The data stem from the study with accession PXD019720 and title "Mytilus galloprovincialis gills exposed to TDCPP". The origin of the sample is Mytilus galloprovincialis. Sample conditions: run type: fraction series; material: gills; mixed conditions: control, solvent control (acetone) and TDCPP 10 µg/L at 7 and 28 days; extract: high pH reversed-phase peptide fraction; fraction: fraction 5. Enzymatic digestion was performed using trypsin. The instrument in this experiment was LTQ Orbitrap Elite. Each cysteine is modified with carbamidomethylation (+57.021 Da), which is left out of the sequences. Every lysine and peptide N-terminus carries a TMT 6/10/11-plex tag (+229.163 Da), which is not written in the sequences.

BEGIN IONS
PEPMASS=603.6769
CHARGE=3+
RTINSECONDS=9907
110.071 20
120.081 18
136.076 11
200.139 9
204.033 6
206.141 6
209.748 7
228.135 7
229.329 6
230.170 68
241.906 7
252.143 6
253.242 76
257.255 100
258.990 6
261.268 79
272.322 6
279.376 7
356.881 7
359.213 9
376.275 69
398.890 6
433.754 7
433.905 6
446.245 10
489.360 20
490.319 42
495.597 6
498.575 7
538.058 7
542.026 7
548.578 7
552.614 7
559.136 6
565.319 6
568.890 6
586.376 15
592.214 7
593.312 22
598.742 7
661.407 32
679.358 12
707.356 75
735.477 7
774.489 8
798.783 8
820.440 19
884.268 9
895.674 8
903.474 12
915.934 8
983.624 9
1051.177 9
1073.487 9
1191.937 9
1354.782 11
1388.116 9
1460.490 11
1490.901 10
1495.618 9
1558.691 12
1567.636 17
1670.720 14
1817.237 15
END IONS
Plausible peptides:
1) ESFNLTNLGDLK, firm, 99%
Modifications: only the fixed ones | Calculated mass: 1808.0086 Da | Mass error: +0.2 ppm | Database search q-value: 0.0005 | Organism: Mytilus galloprovincialis
Fragment matches: y1 376.275, y2 489.360, y4 661.407, y5 774.489, b1 359.213, b2 446.245, b3 593.312, b4 707.356, b5 820.440, y3-H2O 586.376, b6-H2O 903.474, a3 565.319, a4 679.358, Imm-F 120.081, whole tag 230.170